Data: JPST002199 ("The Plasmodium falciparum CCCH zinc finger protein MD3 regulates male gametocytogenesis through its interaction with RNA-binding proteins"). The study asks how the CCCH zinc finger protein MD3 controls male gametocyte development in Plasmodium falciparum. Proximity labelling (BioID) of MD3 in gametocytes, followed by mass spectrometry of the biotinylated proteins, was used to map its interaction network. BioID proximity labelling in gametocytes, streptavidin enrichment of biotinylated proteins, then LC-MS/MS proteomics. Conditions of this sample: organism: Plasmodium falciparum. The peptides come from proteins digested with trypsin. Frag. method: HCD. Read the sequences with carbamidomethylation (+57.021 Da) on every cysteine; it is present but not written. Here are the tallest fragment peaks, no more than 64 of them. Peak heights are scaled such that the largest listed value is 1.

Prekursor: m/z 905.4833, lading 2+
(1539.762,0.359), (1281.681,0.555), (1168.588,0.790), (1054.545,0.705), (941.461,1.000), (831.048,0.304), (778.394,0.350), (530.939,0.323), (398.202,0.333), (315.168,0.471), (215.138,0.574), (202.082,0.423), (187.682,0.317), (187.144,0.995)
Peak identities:
y7: 778.394
y8 +Y: 941.461
y9 +I: 1054.545
y10 +N: 1168.588
y11 +L: 1281.681
b2 +TI: 215.138
b4-H2O: 398.202
a2: 187.144
int(SN): 202.082
int(ISN): 315.168
Match: TISNLLNIYTSQESVK [0.90]
Calculated mass: 1808.9520 Da; Residues whose order the peaks leave open: T1-I2, S3-L5, T10-K16